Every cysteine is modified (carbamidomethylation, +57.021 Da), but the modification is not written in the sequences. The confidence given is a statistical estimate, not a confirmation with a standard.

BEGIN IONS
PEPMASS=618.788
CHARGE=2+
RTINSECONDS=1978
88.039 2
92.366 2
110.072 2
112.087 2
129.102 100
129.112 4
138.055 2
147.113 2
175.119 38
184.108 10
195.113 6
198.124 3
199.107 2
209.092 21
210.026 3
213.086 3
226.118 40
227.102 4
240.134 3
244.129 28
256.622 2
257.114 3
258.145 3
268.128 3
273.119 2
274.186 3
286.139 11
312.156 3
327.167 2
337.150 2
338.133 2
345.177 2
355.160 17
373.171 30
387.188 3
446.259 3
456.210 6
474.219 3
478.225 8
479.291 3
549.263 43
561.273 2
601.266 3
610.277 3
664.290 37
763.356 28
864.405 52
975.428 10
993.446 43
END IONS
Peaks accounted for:
mz,ion
175.119,y_1
478.225,y_4
549.263,y_5
664.290,y_6
763.356,y_7
864.405,y_8
993.446,y_9
561.273,y_10^2+
244.129,b_2
373.171,b_3
474.219,b_4
273.119,y_2-17
975.428,y_9-18
226.118,b_2-18
227.102,b_2-17
355.160,b_3-18
456.210,b_4-18
88.039,a_1
345.177,a_3
610.277,precursor-17^2+
240.134,KE-18 internal
258.145,KE internal
286.139,VDA internal
387.188,TVDA internal
112.087,immonium R-17
129.112,immonium R
Assignment: DKETVDASTDR
Confidence in the match: 99%
Monoisotopic mass: 1235.5630 Da
Share of listed intensity explained: 70%
Cleavages seen: 8 of 10
Stretches of unproven order: S8-D10

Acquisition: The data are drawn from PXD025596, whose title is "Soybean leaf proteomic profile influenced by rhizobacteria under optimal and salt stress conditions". Sample from Glycine max. Sample conditions: material: leaf; setting: growth chamber, vermiculite; time: 28 days after planting. Peptides were produced with trypsin as the protease. Spectra were acquired on Q Exactive HF.